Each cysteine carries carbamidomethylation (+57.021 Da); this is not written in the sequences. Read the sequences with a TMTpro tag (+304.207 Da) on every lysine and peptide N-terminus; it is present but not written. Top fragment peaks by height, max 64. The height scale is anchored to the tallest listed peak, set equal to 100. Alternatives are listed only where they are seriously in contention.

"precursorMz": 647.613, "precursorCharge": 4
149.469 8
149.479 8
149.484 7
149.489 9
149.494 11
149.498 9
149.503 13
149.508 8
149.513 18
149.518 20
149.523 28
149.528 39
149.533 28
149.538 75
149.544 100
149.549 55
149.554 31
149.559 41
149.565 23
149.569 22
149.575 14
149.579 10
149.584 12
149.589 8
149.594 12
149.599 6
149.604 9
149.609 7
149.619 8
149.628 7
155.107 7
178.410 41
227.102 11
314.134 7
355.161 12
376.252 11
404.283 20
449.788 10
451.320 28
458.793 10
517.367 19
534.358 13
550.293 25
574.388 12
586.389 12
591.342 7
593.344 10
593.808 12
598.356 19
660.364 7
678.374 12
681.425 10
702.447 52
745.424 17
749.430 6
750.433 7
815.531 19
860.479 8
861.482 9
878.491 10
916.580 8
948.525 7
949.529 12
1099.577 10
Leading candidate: VLGQLTETGVVSPEQFM[+15.9949]K, 99%
Monoisotopic mass: 2586.4224 Da
Protein match: Glucosamine 6-phosphate N-acetyltransferase (GNPNAT1, Q96EK6)
Residues: 56-73
Organism: Homo sapiens
Measured neutral mass: 2586.423 Da
Assignments: 451.320: y1; 598.356: y2; 745.424: y3; 1099.577: y6; 550.293: y6^2; 593.808: y7^2; 404.283: b1; 517.367: b2; 574.388: b3; 702.447: b4; 815.531: b5; 916.580: b6; 534.358: y2-CH4SO; 681.425: y3-CH4SO; 314.134: SPE internal; 355.161: PEQ internal

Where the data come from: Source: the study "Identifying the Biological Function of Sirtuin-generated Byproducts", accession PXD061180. The sample was obtained from Homo sapiens. Recorded for this sample: strain: HCT116; material: cell lysate; extract: soluble fraction after 48-58 °C heat gradient; multiplexed treatments: water control, O-acetyl-ADP-ribose, ADP-ribose, nicotinamide, NAD, AMP (1 mM each). Digested with trypsin. The fragmentation method was HCD, and the measurements were made on Orbitrap Fusion Lumos.